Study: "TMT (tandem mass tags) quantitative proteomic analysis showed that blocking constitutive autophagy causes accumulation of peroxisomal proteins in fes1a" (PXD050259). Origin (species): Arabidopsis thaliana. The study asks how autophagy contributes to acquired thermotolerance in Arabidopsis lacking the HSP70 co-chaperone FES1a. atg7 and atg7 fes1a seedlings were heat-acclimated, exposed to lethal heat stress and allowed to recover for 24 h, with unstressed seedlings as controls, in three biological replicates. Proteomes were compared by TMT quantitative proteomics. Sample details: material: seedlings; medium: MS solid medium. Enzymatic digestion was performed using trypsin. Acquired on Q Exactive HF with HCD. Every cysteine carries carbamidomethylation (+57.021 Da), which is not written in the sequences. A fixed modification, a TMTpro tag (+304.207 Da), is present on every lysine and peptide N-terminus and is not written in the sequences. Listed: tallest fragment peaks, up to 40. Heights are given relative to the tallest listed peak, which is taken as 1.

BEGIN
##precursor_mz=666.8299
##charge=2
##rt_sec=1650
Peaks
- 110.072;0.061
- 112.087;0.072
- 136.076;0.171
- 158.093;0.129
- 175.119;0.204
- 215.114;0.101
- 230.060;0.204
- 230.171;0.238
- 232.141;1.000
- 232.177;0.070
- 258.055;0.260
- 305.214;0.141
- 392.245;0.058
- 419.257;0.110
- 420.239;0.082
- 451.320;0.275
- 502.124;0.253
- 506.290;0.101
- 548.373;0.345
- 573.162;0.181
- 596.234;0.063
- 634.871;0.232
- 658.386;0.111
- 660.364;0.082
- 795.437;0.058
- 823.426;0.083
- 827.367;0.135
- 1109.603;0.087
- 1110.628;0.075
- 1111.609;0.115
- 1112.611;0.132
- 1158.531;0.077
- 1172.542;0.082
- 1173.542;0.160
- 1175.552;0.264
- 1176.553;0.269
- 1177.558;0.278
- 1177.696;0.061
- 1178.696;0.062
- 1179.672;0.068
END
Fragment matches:
ion	m/z
immonium R-NH3	112.087
immonium Y	136.076
y1-NH3	158.093
y1	175.119
y2-NH3	215.114
y2	232.141
tag ion	305.214
b1	419.257
b2	506.290
internal PGYYD	596.234
b4	660.364
a5	795.437
b5	823.426
y7	827.367
b8	1158.531
Best candidate: NSPGYYDGR (confidence 99%)
Modifications: only the fixed ones
Elemental formula: C52[13C]7H86N14[15N]2O19
Monoisotopic mass: 1331.6431 Da
Error: +1.6 ppm
Explained intensity: 39%
Protein's organism: Arabidopsis thaliana
Neutral mass: 1331.645 Da
Termini: one end was not made by the enzyme
Order not fixed by the main ion series: P3-G4, Y6-D7